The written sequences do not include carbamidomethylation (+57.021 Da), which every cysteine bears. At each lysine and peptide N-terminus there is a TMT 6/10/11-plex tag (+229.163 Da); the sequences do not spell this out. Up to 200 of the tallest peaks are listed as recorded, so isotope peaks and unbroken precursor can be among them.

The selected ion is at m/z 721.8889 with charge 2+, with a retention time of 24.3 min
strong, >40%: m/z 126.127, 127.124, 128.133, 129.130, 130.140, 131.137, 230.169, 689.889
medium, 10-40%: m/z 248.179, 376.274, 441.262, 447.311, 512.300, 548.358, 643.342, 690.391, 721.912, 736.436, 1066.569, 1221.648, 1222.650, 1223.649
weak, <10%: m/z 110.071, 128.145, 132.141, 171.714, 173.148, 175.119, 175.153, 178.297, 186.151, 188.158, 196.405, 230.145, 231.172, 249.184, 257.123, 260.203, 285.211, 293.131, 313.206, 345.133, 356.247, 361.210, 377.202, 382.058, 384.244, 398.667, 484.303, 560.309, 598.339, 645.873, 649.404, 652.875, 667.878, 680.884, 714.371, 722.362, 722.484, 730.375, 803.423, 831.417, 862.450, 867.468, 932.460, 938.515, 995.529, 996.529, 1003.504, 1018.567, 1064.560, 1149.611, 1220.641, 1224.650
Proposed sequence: M[Oxidation]AGAMSTTAK
Conf.: confident
Elemental formula: C54[13C]8H109N13[15N]2O19S2 | Explained intensity: 75% | Cleavages seen: 9 of 9 | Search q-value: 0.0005 | Neutral mass: 1441.763 Da
Interpreted peaks:
376.27 y1
447.31 y2
548.36 y3
649.40 y4
736.44 y5
867.47 y6
938.52 y7
995.53 y8
1066.57 y9
377.20 b1
384.24 b2-64
441.26 b3-64
512.30 b4-64
643.34 b5-64
730.38 b6-64
831.42 b7-64
932.46 b8-64
1003.50 b9-64
689.89 p-64^2+
230.17 cleaved tag
126.13 tag reporter
127.12 tag reporter
128.13 tag reporter
129.13 tag reporter
130.14 tag reporter
131.14 tag reporter
132.14 tag reporter iso1
231.17 cleaved tag iso1
690.39 p-64^2+ iso1
996.53 y8 iso1

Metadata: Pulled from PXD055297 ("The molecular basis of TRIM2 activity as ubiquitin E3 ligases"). The study's record names Homo sapiens and Mus musculus. The sample: method: TMT isobaric labelling, high pH reversed-phase fractionation, nanoLC-MS/MS DDA; fraction: fraction 3. The proteins were cleaved with trypsin. How were the ions fragmented? By HCD.